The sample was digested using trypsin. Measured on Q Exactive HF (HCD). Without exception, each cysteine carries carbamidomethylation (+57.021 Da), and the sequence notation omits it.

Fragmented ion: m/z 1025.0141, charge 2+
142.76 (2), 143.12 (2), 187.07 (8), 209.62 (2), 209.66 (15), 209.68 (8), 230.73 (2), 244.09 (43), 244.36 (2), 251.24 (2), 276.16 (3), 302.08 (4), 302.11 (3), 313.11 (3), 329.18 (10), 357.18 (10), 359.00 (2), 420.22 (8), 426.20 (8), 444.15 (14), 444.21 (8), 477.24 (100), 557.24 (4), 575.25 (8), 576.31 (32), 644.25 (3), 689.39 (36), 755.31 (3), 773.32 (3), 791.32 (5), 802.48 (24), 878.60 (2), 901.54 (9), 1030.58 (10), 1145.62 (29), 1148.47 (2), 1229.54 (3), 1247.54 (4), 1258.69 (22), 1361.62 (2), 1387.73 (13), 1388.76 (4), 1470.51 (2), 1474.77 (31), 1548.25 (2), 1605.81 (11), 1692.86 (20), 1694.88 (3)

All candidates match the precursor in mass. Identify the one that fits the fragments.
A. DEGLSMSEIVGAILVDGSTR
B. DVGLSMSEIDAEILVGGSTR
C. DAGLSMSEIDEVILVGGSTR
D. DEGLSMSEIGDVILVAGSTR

Option C, DAGLSMSEIDEVILVGGSTR. b and y ions with a match: 2 for A, 7 for B, 22 for C and 3 for D.

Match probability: 0.99
Fragment ions:
* 276.16 = y2
* 420.22 = y4
* 477.24 = y5
* 576.31 = y6
* 689.39 = y7
* 802.48 = y8
* 901.54 = y9
* 1030.58 = y10
* 1145.62 = y11
* 1258.69 = y12
* 1387.73 = y13
* 1474.77 = y14
* 1605.81 = y15
* 1692.86 = y16
* 187.07 = b2
* 244.09 = b3
* 357.18 = b4
* 444.21 = b5
* 575.25 = b6
* 791.32 = b8
* 1148.47 = b11
* 1247.54 = b12
* 426.20 = b5-H2O
* 557.24 = b6-H2O
* 773.32 = b8-H2O
* 1229.54 = b12-H2O
* 329.18 = a4